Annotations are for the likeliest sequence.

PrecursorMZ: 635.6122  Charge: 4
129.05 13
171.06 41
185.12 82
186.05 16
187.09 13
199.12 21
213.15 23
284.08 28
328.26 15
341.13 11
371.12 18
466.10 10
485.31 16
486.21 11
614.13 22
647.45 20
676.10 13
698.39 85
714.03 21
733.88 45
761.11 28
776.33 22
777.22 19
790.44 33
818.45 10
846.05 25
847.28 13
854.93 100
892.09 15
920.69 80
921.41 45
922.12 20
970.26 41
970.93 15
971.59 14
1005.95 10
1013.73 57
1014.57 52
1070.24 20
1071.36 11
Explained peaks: a2 = 185.12 | y16^2+ = 920.69 | y18^2+ = 1013.73 | y17^2+ or b18^2+ = 970.26 | y13^2+ = 761.11 | b2 = 213.15 | y16^3+ = 614.13 | y19^3+ = 714.03 | y19^2+ = 1070.24 | y17^3+ or b18^3+ = 647.45 | y15^2+ = 892.09 | y8 = 971.59 | y1-18 = 129.05 | y18^3+ = 676.10 | y14^2+ = 818.45
Proposed peptide: VISTLSVGFDHLALDEIKQRGIK (probable)
Mods: none
Chemical formula: C114H191N31O34
Share of listed intensity explained: 40%
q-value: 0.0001

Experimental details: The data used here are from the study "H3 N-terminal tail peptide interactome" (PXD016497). The sample material stems from Xenopus laevis. Sample conditions: material: egg extract; extract: biotinylated H3.3 N-terminal tail peptide pull-down, streptavidin beads. Proteins were cut into peptides with trypsin. Mass spectrometer Orbitrap Fusion, fragmentation HCD. Fragment masses are of low resolution, good to about 0.5 m/z.